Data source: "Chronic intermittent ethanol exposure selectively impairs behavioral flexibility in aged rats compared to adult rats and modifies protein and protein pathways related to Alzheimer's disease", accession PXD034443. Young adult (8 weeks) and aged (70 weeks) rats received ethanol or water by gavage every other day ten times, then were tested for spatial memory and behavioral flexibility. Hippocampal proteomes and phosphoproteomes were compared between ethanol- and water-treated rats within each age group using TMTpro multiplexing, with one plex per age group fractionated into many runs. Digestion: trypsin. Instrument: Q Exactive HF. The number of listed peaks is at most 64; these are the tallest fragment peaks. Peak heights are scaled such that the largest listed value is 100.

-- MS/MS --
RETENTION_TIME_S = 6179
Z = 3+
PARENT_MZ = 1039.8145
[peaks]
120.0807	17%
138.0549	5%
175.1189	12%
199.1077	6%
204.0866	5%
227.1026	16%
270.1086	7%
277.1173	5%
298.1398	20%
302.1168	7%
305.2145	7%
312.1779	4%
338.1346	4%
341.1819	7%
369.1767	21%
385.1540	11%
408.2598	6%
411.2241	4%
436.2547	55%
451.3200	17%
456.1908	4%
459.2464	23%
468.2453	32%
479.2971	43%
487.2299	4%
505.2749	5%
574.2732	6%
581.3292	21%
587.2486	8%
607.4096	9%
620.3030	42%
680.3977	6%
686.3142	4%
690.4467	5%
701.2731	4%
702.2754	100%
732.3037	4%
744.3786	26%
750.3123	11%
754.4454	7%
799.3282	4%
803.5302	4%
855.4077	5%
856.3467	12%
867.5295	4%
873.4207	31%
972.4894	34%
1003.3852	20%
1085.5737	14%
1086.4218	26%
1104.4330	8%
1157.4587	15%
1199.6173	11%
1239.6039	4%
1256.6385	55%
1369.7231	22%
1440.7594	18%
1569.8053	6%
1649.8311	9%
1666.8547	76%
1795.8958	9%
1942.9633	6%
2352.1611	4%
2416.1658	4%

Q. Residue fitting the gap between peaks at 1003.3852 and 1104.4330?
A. The separation is 101.0478, consistent with threonine (T) at residue mass 101.0477.

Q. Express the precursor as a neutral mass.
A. Neutral mass: 3116.422 Da; formula: (m/z − 1.00728) × 3.

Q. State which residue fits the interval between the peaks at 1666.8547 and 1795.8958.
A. That is a gap of 129.0411, so it matches glutamate (E) (residue mass 129.0426).

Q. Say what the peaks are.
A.
| m/z | ion |
|---|---|
| 120.08 | immonium F |
| 175.12 | y1 |
| 199.11 | internal EP-CO |
| 227.10 | internal EP |
| 270.11 | internal DPG |
| 277.12 | internal FE |
| 298.14 | internal PEA |
| 302.12 | internal PGM[Oxidation] |
| 305.21 | whole tag |
| 312.18 | y2 |
| 408.26 | a1 |
| 411.22 | internal PEAL |
| 436.25 | b1 |
| 459.25 | y3 |
| 468.25 | internal PEALG |
| 574.27 | y4 |
| 587.25 | b2 |
| 620.30 | y11-NH3^2+ |
| 702.28 | b3 |
| 744.38 | y6 |
| 799.33 | b4 |
| 855.41 | y7-H2O |
| 856.35 | b5 |
| 873.42 | y7 |
| 972.49 | y8 |
| 1003.39 | b6 |
| 1085.57 | y9 |
| 1086.42 | b7-H2O |
| 1104.43 | b7 |
| 1157.46 | b8-H2O |
| 1199.62 | y10 |
| 1239.60 | y11-NH3 |
| 1256.64 | y11 |
| 1369.72 | y12 |
| 1440.76 | y13 |
| 1569.81 | y14 |
| 1649.83 | y15-NH3 |
| 1666.85 | y15 |
| 1795.90 | y16 |
| 1942.96 | y17 |
| 2352.16 | y22-CH4SO |
| 2416.17 | y22 |

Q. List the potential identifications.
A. [TMTpro]-MC[Trioxidation]DPGM[Oxidation]TAFEPEALGNLVEGLDFHR
Confidence in the match: 90%

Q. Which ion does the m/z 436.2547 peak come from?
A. m/z 436.2547 is identified as b1, representing the first residue (M), charge 1+.

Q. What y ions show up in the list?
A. y1, y2, y3, y4, y6, y7, y8, y9, y10, y11, y12, y13, y14, y15, y16, y17 and y22.

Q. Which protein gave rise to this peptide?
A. Calcium/calmodulin-dependent protein kinase type II subunit alpha (Camk2a, P11275), residues 372 to 396.